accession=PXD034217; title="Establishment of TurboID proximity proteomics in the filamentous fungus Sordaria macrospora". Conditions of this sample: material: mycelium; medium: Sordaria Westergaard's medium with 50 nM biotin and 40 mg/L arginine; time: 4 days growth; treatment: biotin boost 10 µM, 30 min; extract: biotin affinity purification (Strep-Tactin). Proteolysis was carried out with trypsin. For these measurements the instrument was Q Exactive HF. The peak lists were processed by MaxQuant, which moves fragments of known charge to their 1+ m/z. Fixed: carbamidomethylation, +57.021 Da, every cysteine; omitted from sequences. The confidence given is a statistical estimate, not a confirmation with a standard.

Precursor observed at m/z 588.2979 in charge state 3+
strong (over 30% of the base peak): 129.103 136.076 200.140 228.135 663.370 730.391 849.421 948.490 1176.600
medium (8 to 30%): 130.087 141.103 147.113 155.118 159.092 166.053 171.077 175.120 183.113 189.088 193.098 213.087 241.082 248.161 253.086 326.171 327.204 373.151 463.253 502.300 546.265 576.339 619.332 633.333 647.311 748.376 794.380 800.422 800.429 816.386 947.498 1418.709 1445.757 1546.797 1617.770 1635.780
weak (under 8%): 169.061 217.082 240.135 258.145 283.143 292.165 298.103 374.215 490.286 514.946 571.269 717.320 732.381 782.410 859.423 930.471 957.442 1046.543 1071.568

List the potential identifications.
SEKGEWVFHSIGGTTK
ID confidence: 0.99
Not ruled out: none close

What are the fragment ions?
147.11 is y1 +K; 248.16 is y2 +T; 463.25 is y5 +GGT; 576.34 is y6 +I; 663.37 is y7 +S; 800.43 is y8 +H; 947.50 is y9 +F; 1418.71 is y13; 1546.80 is y14 +K; 217.08 is b2 +SE; 717.32 is b6; 816.39 is b7 +V; 129.10 is y1-H2O; 130.09 is y1-NH3; 782.41 is y8-H2O; 930.47 is y9-NH3; 189.09 is a2; 159.09 is W immonium

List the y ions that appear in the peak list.
y1, y2, y5, y6, y7, y8, y9, y13 and y14.

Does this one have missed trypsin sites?
No cut occurred after K3, so the count is 1.

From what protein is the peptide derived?
Biotin carboxylase (SMACR_09567, A0A8S8ZG96), residues 1480 to 1495.